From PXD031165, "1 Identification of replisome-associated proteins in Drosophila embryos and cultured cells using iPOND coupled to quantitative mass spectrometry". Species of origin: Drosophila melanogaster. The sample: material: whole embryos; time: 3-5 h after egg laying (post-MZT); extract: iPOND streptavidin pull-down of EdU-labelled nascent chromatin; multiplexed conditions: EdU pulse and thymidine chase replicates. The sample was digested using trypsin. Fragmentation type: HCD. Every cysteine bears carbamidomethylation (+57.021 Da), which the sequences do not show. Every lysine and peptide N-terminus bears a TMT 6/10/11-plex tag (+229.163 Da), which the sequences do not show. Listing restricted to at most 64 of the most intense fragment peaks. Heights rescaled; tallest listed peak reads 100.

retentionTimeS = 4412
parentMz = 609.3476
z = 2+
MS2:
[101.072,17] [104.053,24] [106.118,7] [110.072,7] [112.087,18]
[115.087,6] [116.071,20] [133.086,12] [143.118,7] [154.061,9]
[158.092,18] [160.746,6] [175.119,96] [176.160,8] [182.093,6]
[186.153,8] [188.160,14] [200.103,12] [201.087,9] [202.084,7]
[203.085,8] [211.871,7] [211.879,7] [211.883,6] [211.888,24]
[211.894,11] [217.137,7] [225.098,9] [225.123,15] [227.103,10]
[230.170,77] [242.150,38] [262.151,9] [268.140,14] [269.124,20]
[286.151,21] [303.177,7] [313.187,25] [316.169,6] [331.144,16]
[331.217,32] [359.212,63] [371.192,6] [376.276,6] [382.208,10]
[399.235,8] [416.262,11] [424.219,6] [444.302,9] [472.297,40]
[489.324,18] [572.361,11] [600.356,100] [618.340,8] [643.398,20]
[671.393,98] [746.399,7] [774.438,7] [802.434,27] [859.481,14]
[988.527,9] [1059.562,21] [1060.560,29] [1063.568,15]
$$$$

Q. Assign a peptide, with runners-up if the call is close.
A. ELQAMLQR
Assignment confidence: confident, 99%
Could also be: -

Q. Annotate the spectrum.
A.
- 101.072: Imm-Q
- 104.053: Imm-M
- 112.087: Imm-R-NH3
- 158.092: y1-NH3
- 175.119: y1
- 200.103: int(QA)
- 203.085: int(AM)
- 230.170: cleaved tag
- 242.150: int(LQ)
- 286.151: y2-NH3
- 303.177: y2
- 313.187: int(LQA)
- 316.169: int(AML)
- 331.144: int(QAM)
- 331.217: a1
- 359.212: b1
- 399.235: y3-NH3
- 416.262: y3
- 444.302: a2
- 472.297: b2
- 572.361: a3
- 600.356: b3
- 618.340: y5
- 643.398: a4
- 671.393: b4
- 746.399: y6
- 774.438: a5
- 802.434: b5
- 859.481: y7

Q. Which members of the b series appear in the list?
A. b1, b2, b3, b4 and b5.

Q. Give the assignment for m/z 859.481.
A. m/z 859.481, ion y7, the last 7 residues (LQAMLQR), charge 1+.